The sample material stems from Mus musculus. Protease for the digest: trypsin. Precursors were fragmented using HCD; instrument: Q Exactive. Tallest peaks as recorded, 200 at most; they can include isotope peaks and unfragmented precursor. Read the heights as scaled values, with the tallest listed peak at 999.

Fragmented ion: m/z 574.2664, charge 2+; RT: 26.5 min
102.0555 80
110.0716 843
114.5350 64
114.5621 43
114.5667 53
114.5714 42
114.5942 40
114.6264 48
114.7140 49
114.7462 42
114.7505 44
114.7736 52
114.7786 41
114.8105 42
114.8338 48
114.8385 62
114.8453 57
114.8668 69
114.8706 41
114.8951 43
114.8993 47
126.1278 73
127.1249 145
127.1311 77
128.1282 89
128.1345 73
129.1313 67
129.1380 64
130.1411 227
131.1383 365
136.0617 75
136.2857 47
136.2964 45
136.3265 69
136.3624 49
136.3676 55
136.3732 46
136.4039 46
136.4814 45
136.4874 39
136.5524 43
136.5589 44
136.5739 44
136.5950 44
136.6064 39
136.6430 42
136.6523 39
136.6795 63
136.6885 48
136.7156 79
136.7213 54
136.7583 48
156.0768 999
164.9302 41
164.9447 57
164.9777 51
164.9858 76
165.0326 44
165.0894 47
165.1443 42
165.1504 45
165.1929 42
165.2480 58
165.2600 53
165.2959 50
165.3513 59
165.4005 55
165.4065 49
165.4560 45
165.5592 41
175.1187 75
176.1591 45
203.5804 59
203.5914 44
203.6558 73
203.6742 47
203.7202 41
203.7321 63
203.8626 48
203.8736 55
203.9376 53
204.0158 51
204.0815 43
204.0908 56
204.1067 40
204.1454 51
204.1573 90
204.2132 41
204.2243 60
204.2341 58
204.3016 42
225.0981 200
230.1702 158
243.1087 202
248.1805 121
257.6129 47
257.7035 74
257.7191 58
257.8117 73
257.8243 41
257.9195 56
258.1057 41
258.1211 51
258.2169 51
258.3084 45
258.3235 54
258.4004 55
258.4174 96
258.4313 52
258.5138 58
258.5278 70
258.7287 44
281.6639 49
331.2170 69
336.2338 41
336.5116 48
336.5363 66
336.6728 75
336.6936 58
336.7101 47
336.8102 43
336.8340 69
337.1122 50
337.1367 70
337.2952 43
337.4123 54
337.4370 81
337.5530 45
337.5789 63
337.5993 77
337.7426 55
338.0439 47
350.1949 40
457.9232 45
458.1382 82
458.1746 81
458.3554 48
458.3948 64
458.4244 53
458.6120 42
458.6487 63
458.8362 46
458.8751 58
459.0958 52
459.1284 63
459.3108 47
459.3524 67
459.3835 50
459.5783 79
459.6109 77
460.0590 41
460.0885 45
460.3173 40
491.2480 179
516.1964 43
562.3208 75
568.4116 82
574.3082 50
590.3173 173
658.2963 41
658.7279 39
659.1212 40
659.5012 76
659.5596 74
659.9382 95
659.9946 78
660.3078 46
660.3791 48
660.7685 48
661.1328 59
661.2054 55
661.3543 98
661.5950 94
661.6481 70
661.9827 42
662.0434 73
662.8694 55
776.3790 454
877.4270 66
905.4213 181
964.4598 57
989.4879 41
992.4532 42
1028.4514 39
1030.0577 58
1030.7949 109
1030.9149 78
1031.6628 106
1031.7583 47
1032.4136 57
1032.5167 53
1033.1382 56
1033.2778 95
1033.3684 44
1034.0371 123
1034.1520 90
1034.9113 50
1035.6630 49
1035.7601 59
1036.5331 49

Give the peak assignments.
y1 +H = 156.08, y2 +S = 243.11, b1 +(tmt)-T = 331.22, b2 +C(cam) = 491.25, b3 +V = 590.32, b4 +A = 661.35, b5 +D = 776.38, b6 +E = 905.42, b7 +S = 992.45, y2-H2O = 225.10, a3 = 562.32, a6 = 877.43, a7 = 964.46, imm(E) = 102.06, imm(H) = 110.07, intact tag = 230.17, reporter ion = 126.13, reporter ion = 127.12, reporter ion = 127.13, reporter ion = 128.13, reporter ion = 128.13, reporter ion = 129.13, reporter ion = 129.14, reporter ion = 130.14, reporter ion = 131.14

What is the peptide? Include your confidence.
(tmt)-TC(cam)VADESH (99%)

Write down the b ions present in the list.
b1, b2, b3, b4, b5, b6 and b7.

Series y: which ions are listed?
y1 and y2.